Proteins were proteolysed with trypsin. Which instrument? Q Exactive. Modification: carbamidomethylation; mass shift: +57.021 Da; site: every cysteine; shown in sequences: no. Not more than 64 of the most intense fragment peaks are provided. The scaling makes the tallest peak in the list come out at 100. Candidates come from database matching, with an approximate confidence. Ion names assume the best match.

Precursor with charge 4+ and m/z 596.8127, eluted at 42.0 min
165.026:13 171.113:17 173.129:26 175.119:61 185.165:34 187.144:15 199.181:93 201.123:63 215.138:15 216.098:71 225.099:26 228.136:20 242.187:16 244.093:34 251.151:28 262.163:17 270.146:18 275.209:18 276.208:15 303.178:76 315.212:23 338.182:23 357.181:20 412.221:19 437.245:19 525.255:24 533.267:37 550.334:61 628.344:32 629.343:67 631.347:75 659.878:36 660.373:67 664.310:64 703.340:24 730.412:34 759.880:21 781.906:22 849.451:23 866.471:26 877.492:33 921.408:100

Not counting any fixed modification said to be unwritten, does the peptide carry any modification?
Modifications to report: none.

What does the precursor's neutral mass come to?
Take the m/z, subtract 1.00728, multiply what remains by 4, and you get 2383.222 Da.

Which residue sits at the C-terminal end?
The residue is arginine (R).

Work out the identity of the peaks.
175.119: y1, 303.178: y2, 533.267: y4, 664.310: y5, 921.408: y7, 525.255: y8++, 703.340: y11++, 759.880: y12++, 550.334: b5, 866.471: b8, 849.451: b8-NH3, 185.165: a2, 338.182: internal SHL

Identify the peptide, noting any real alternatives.
- LVSHLTSQLNELKEQMTEQR [99%]

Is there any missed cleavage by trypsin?
Cleavage was missed after K13, for a total of 1.